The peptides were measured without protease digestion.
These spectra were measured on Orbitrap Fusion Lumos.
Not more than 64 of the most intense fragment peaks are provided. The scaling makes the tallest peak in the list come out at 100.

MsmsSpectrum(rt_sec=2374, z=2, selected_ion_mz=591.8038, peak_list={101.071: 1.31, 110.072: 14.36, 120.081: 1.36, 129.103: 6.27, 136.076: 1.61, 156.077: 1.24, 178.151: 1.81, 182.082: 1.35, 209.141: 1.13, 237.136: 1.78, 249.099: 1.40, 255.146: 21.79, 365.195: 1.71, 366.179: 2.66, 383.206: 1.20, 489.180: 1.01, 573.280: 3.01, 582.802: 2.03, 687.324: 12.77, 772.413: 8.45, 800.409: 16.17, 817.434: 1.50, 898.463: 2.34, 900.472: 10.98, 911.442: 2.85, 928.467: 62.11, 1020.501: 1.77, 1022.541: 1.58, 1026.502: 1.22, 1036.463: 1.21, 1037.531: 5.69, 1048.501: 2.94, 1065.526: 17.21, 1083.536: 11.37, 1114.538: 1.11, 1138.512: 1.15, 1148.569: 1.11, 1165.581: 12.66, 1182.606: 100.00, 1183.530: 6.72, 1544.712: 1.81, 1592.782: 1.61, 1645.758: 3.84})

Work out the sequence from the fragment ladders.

With m/z 591.8038 and charge 2+, the precursor has a neutral mass of 1181.593 Da.

y ions read from the C-terminal end; the starting point is water plus a proton (19.018):
y2 255.146: +236.128 = possibly H + V (order not shown)
y3 383.206: +128.060 = Q
y ion 1026.502: +643.296 = unidentified residues
What is left from the last y ion to MH+: 156.10 = R

b-ion ladder, read starting at the N-terminus, from a single proton (1.007):
b ion 573.280: +572.273 = unidentified residues
b ion 687.324: +114.044 = N
b ion 800.409: +113.085 = L/I
b ion 928.467: +128.058 = Q
b ion 1065.526: +137.059 = H
How far from the last b ion to MH+ minus water? 99.06 = V

From b 573.280, y 1026.502 and the neutral mass: 416.17 = unidentified residues

So far the sequence reads R<416.17>NLQHV, with masses in place of the unread parts. L is written for L/I.

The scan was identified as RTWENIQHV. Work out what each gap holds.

TWE weighs 416.170, for the gap of 416.17.
The whole peptide comes to 1181.594 Da, against 1181.593 measured.

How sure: 99%
Peak labels: 101.071 = imm Q, 110.072 = imm H, 237.136 = y2-H2O, 255.146 = y2, 365.195 = y3-H2O, 366.179 = y3-NH3, 383.206 = y3, 573.280 = b4, 582.802 = p-H2O^2, 687.324 = b5, 772.413 = a6, 800.409 = b6, 900.472 = a7, 911.442 = b7-NH3, 928.467 = b7, 1026.502 = y8, 1037.531 = a8, 1048.501 = b8-NH3, 1065.526 = b8, 1182.606 = p